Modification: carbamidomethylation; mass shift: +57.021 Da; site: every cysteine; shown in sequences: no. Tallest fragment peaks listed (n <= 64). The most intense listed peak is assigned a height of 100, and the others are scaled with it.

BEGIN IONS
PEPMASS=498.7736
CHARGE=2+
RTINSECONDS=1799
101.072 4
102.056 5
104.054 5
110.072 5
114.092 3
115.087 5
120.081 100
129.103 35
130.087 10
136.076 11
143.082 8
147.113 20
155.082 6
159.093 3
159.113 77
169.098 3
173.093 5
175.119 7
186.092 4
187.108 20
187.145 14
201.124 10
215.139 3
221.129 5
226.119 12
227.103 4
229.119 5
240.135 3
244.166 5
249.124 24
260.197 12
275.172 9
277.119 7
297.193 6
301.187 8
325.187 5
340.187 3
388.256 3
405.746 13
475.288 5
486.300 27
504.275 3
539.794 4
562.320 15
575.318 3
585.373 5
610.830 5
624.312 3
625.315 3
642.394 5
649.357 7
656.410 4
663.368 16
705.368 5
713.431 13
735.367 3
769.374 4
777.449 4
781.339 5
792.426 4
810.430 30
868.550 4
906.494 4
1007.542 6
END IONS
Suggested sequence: SVFTSSIGAK
Assignment confidence: 99%
Formula: C44H73N11O15
Monoisotopic mass: 995.5288 Da
Mass error: +3.9 ppm
Cleavages seen: 7 of 9
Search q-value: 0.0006
Precursor neutral mass: 995.533 Da
Identified fragments: 120.081: imm(F), 129.103: y1-H2O, 130.087: y1-NH3, 147.113: y1, 159.113: a2, 169.098: b2-H2O, 187.108: b2, 201.124: y2-NH3, 221.129: int(FT-CO), 249.124: int(FT), 275.172: y3, 388.256: y4, 475.288: y5, 562.320: y6, 663.368: y7, 792.426: y8-H2O, 810.430: y8
Probably mixed in: FEAAATEKYPELK [z=3] - 260.197: y2, 277.119: b2, 649.357: y5, 777.449: y6, 906.494: y7, 1007.542: y8

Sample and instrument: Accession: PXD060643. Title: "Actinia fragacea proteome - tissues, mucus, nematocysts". Species sampled: Actinia fragacea. Conditions of this sample: extract: SDT buffer protein extract, trypsin digest. Proteins were subjected to digestion with trypsin. Peptides were fragmented with HCD and the spectra were recorded on Q Exactive HF.